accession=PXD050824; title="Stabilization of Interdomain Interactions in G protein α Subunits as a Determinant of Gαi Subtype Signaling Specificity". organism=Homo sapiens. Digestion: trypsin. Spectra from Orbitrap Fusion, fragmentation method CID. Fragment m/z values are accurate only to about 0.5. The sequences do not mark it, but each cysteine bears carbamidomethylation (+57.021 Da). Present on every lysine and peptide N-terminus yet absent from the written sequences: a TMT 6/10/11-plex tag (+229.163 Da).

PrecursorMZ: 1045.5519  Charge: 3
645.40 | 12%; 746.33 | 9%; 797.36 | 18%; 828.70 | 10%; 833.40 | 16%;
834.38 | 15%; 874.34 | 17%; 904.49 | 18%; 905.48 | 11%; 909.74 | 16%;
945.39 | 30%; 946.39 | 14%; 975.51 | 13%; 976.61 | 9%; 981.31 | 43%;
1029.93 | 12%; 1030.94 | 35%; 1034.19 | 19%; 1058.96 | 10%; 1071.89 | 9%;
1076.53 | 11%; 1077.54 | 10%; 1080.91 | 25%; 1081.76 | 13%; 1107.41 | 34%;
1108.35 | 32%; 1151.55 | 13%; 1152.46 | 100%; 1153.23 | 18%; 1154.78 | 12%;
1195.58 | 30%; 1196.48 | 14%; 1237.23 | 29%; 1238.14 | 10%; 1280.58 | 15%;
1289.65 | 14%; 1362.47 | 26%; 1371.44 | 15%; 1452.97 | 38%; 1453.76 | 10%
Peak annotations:
mz,ion
645.40,y5
746.33,y6
833.40,y7
904.49,y8
975.51,y9
1076.53,y10
874.34,b18 2+
909.74,b19 2+
945.39,b20 2+
1080.91,b23 2+
1151.55,b25 2+
1195.58,b26 2+
1289.65,b28 2+
1071.89,b23-H2O 2+
1107.41,b24-H2O 2+
1029.93,y23 2+ or b22 2+
905.48,y8 isotope
976.61,y9 isotope
Best hit: HLLPTSGAAATAAAAAAAAAAVTAASTSYYGR
Reliability: fairly confident, 90%
Calculated mass: 3133.6359 Da | Precursor mass error: -0.7 ppm | Matched intensity: 37% | Bond coverage: 10 of 31 | Protein's organism: Homo sapiens | Stretches of unproven order: H1-A18, A21-V22, Y29-R32